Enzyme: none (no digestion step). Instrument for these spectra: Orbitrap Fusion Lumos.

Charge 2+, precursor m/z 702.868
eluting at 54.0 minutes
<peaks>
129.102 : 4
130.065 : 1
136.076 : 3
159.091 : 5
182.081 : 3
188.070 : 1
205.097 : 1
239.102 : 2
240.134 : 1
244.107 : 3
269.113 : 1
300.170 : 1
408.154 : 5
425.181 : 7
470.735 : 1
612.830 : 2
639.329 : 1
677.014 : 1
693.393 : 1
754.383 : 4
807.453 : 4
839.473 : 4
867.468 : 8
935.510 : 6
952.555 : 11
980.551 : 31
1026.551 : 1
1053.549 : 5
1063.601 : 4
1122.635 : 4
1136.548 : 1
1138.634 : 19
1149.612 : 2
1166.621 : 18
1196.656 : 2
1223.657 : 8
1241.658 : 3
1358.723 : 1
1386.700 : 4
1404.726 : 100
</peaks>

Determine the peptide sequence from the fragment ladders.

The neutral mass calculated from the precursor m/z 702.868 and charge 2+ is 1403.721 Da.

The y ladder begins at 19.018 (water plus a proton) and is read from the C-terminus:
y1 182.081: +163.063 = Y
y2 239.102: +57.021 = G
y3 425.181: +186.079 = W
y ion 807.453: +382.272 = a gap that this step does not resolve
y ion 935.510: +128.057 = Q
y ion 1063.601: +128.091 = K
Final y -> MH+: 341.13 = a gap that this step does not resolve

b series, reading in from the N-terminus, initial value a proton (1.007):
b ion 754.383: +753.376 = a gap that this step does not resolve
b ion 867.468: +113.085 = L/I
b ion 980.551: +113.083 = L/I
b ion 1166.621: +186.070 = W
b ion 1223.657: +57.036 = G
Difference between MH+ less water and the last b ion: 163.06 = Y

Across the two ladders, b 754.383 to the complement of y 807.453: 156.10 = R

That gives [341.13]KQRLLWGY; these steps do not settle the rest. L = Leu or Ile.

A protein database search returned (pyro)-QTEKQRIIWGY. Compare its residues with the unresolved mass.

The gap of 341.13 is (pyro)-QTE, calculated 341.122.
The peptide's calculated mass is 1403.720 Da.

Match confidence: 0.99
Ion assignments: precursor 1404.726, b8 980.551, a9 1138.634, b9 1166.621, a8 952.555, b7 867.468, b10 1223.657, y3 425.181, y7 935.510, immonium W 159.091, b6 754.383, y8 1063.601, a7 839.473, y6 807.453, y1 182.081, immonium Y 136.076, b9-NH3 1149.612, y2 239.102